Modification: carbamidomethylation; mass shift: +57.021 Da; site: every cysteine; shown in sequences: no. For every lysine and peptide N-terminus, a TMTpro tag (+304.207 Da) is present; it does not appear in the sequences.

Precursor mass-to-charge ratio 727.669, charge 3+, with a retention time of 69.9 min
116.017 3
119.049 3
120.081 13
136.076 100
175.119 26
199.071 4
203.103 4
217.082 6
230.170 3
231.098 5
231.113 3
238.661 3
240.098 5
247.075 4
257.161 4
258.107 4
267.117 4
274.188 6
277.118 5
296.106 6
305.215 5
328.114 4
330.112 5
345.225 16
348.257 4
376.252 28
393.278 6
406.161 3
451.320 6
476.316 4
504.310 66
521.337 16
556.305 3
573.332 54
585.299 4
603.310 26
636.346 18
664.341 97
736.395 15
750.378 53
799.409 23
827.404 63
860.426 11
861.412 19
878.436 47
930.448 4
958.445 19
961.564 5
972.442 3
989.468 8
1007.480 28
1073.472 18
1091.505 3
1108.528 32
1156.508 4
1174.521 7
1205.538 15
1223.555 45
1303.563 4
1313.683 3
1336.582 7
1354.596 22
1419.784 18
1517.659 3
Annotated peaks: y1 at 175.119, y2 at 274.188, y3 at 345.225, y5 at 603.310, y6 at 750.378, y7 at 878.436, y8 at 1007.480, y9 at 1108.528, y10 at 1223.555, y11 at 1354.596, y12 at 1517.659, b1 at 376.252, b2 at 504.310, b3 at 664.341, b4 at 827.404, b5 at 958.445, b6 at 1073.472, b7 at 1174.521, b8 at 1303.563, y2-NH3 at 257.161, y5-H2O at 585.299, y7-H2O at 860.426, y7-NH3 at 861.412, y8-H2O at 989.468, y9-NH3 at 1091.505, y10-H2O at 1205.538, y11-H2O at 1336.582, b7-H2O at 1156.508, a1 at 348.257, a2 at 476.316, a3 at 636.346, a4 at 799.409, a5 at 930.448, DT-H2O internal at 199.071, TE-CO internal at 203.103, DT internal at 217.082, TE internal at 231.098, EQ-H2O internal at 240.098, MD internal at 247.075, EQ internal at 258.107, FE internal at 277.118, FEE internal at 406.161, imm(F) at 120.081, imm(Y) at 136.076, cleaved tag at 305.215
Best match: AQCYMDTEQFEEAVR (confident)
Modifications: only the fixed ones; Monoisotopic mass: 2179.9839 Da; Bonds covered: 13 of 14; Protein: DnaJ homolog subfamily C member 7 (Dnajc7, A0A0G2K435); Location: 420-434; Neutral mass: 2179.985 Da

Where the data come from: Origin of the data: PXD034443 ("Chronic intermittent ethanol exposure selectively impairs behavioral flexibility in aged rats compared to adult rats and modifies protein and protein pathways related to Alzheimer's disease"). The sample derives from Rattus norvegicus. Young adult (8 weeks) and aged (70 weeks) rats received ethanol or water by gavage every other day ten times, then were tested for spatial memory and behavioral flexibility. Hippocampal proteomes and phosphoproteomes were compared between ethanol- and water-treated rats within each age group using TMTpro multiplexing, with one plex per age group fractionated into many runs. Conditions of this sample: material: hippocampus; time: young adult (8 weeks old at start); tmt mix: ethanol gavage and water gavage rats; fraction: 11. The protease here was trypsin. Note that the instrument was Q Exactive HF.